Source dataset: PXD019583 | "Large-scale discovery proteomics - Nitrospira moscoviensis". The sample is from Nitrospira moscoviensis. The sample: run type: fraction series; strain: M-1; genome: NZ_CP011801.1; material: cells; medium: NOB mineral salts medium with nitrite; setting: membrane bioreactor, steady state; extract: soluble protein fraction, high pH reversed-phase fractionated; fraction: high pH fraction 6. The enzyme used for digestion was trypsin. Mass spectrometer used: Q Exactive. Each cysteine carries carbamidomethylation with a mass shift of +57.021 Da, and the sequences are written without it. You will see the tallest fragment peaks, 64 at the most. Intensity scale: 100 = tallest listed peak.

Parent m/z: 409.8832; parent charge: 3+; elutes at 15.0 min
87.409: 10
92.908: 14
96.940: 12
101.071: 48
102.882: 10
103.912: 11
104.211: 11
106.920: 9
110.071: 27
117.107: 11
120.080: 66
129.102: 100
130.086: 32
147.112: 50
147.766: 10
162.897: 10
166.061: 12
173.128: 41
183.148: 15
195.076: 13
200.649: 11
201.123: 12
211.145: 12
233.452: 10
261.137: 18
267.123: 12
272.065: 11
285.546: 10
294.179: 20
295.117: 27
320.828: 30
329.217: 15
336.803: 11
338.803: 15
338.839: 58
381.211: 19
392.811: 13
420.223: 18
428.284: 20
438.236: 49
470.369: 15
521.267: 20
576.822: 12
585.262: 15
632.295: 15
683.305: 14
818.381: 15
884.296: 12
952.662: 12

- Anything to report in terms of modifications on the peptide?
  Yes, list oxidation on M7.

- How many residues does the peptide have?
  Number of residues: 11.

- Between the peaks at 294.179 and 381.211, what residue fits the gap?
  The spacing comes out at 87.032. That corresponds to serine (S), residue mass 87.032.

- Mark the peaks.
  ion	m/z
y1 +K	147.112
y2 +F	294.179
y3 +S	381.211
y4 +G	438.236
y5 +M[Oxidation]	585.262
b3 +KVT	329.217
b4 +V	428.284
y1-H2O	129.102
y1-NH3	130.086
y4-H2O	420.223
y5-CH4SO	521.267
b2-NH3	211.145
imm(Q)	101.071
imm(F)	120.080

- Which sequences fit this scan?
  KVTVSQM[Oxidation]GSFK (0.99)

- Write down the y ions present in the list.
  y1, y2, y3, y4 and y5.

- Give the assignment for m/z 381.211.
  m/z 381.211: y3, the last 3 residues (SFK), charge 1+.